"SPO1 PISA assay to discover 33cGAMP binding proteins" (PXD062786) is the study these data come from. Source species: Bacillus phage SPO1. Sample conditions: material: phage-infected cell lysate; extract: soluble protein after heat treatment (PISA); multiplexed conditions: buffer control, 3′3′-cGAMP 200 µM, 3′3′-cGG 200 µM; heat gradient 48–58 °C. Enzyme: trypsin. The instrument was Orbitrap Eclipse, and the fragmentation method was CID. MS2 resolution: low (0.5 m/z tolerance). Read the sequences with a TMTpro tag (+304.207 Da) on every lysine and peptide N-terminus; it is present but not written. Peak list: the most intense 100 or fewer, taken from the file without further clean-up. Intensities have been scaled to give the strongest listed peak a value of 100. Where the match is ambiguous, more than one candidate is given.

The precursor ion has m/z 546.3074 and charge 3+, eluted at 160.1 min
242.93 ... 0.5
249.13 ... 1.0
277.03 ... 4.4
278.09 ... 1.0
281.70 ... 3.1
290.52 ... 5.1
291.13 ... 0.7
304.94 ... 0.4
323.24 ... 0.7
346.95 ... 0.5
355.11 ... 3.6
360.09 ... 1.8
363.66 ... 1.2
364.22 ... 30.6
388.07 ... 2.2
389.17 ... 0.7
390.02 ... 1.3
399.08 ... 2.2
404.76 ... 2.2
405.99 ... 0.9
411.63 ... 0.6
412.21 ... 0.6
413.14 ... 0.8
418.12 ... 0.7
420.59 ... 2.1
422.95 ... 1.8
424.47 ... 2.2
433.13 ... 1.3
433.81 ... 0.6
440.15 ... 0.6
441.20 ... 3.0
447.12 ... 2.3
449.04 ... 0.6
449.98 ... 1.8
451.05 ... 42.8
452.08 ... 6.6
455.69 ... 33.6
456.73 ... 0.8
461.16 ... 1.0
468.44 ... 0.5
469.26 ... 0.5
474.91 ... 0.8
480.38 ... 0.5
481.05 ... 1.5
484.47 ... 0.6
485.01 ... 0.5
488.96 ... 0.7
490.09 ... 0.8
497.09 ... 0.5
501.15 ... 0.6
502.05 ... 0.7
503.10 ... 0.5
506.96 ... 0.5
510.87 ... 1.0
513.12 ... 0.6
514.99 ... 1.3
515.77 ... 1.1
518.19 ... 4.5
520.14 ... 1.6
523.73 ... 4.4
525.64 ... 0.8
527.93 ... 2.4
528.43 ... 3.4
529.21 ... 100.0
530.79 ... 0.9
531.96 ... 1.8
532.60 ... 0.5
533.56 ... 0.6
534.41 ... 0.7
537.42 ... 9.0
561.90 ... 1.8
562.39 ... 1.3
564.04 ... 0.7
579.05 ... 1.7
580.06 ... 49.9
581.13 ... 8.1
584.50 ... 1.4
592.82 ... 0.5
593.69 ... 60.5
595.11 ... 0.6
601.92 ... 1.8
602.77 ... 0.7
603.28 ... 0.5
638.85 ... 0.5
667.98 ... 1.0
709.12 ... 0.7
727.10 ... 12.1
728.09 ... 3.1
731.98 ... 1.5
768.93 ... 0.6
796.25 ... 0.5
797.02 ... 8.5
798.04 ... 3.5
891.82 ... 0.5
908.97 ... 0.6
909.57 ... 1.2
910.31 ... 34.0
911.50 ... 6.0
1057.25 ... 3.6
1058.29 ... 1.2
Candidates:
  TFDELFEK [0.99]
Mods: only the fixed ones; Precursor error: -0.1 ppm; Bonds covered: 4 of 7; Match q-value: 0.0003; Precursor neutral mass: 1635.900 Da
Peak assignments:
451.05 → y1
580.06 → y2
290.52 → y2++
727.10 → y3
364.22 → y3++
420.59 → y4++
797.02 → b4
399.08 → b4++
910.31 → b5
455.69 → b5++
1057.25 → b6
529.21 → b6++
593.69 → b7++
452.08 → y1 isotope
581.13 → y2 isotope
728.09 → y3 isotope
798.04 → b4 isotope
911.50 → b5 isotope
1058.29 → b6 isotope